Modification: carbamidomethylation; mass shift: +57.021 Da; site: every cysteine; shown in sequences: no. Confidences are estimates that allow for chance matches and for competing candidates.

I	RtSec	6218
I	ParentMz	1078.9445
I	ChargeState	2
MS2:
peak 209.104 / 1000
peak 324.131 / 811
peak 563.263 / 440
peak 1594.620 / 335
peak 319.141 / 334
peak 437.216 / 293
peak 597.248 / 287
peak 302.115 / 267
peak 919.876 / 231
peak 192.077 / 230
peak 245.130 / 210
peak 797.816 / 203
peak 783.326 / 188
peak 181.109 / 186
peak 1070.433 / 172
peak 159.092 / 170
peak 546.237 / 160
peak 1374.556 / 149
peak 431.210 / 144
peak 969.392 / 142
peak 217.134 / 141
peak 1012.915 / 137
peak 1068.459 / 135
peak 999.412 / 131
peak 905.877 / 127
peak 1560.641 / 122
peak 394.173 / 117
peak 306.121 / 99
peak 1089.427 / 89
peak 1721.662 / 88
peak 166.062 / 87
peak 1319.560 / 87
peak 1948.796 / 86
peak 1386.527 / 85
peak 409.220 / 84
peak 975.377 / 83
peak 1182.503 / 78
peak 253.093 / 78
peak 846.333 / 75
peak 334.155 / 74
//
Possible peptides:
#1 AHDLCWGEVNHCDPFWN 0.99
Modifications: only the fixed ones; Elemental formula: C95H125N27O28S2; Calculated mass: 2155.8629 Da; Mass error: +5.4 ppm; Intensity explained: 89%; Cleavages seen: 13 of 16; From protein: Phospholipase A2-like central domain-containing protein (NEMVEDRAFT_v1g148607, A7T773); Protein positions: 42-58
What each peak is: 319.141 -> y2; 563.263 -> y4; 975.377 -> y7; 1089.427 -> y8; 1374.556 -> y11; 1560.641 -> y12; 1948.796 -> y15; 209.104 -> b2; 324.131 -> b3; 437.216 -> b4; 597.248 -> b5; 783.326 -> b6; 969.392 -> b8; 1068.459 -> b9; 1182.503 -> b10; 1319.560 -> b11; 1594.620 -> b13; 797.816 -> b13 2+; 846.333 -> b14 2+; 919.876 -> b15 2+; 1012.915 -> b16 2+; 302.115 -> y2-NH3; 546.237 -> y4-NH3; 306.121 -> b3-H2O; 181.109 -> a2; 409.220 -> a4; 1070.433 -> parent-NH3 2+; 217.134 -> internal-PF-CO; 245.130 -> internal-PF; 253.093 -> internal-HD; 334.155 -> internal-FW; 431.210 -> internal-PFW; 159.092 -> W immonium

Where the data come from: Biological source: Nematostella vectensis. Recorded for this sample: material: whole polyps (3 females pooled); strain: North Carolina population; treatment: control (20 °C, normal conditions). The digesting enzyme was trypsin. The fragmentation method was HCD, and the measurements were made on Q Exactive.